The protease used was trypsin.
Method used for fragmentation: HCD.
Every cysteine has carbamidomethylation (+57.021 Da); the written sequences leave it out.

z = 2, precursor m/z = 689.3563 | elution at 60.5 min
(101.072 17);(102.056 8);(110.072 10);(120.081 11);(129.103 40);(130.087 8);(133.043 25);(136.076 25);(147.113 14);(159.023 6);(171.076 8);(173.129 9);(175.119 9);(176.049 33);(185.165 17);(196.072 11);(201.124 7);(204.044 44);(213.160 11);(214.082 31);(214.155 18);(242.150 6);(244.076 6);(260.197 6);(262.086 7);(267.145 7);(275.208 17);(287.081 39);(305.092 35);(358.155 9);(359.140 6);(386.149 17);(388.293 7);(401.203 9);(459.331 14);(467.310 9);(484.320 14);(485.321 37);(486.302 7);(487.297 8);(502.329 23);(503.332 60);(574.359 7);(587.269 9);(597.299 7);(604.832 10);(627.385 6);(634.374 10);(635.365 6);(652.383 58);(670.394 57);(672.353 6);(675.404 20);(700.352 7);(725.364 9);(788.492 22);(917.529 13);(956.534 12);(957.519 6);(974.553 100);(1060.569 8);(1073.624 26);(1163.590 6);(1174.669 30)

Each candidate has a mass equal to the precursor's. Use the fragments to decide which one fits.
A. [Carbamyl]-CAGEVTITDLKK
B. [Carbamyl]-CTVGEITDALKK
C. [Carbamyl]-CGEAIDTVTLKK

The answer is B, [Carbamyl]-CTVGEITDALKK. Compare the matched b and y ions: 5 for A, 13 for B and 5 for C.

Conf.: firm, 99%
Interpreted peaks:
147.11: y1
275.21: y2
388.29: y3
459.33: y4
574.36: y5
675.40: y6
788.49: y7
917.53: y8
974.55: y9
1073.62: y10
1174.67: y11
204.04: b1
305.09: b2
129.10: y1-H2O
130.09: y1-NH3
956.53: y9-H2O
957.52: y9-NH3
287.08: b2-H2O
386.15: b3-H2O
176.05: a1
173.13: int TV-CO
201.12: int TV
401.20: int GEIT
102.06: E immonium
133.04: C(cam) immonium